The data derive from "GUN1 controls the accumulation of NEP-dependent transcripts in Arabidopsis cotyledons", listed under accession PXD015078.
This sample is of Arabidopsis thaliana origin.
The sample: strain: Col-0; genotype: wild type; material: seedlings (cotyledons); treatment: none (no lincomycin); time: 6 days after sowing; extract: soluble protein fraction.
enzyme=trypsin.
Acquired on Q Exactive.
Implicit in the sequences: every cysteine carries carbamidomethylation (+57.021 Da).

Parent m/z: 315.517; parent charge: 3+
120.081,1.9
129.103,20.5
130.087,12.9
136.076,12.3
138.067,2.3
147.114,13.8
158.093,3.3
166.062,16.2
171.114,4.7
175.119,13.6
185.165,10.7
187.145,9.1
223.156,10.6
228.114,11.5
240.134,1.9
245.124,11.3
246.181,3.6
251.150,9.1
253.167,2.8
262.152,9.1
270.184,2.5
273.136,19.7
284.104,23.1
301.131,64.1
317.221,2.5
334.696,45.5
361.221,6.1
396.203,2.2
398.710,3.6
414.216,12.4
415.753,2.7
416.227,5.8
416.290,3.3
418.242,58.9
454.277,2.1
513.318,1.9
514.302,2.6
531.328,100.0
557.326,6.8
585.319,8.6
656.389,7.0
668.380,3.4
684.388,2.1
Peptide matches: {"IYHLGVSR": "99%"}
Modifications: none
Chemical formula: C43H69N13O11
Intensity explained: 70%
Bonds covered: 7 of 7
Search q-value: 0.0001
Neutral mass: 943.529 Da
Explained peaks: 531.328 is y5 | 301.131 is internal YH | 418.242 is y4 | 334.696 is y6^2+ | 273.136 is internal YH-CO | 175.119 is y1 | 414.216 is b3 | 136.076 is immonium Y | 245.124 is y2-NH3 | 223.156 is internal HL-CO | 251.150 is internal HL | 262.152 is y2 | 361.221 is y3 | 416.227 is y7^2+ | 171.114 is internal LG | 668.380 is y6 | 158.093 is y1-NH3 | 514.302 is y5-NH3 | 270.184 is internal LGV | 396.203 is b3-H2O | 513.318 is y5-H2O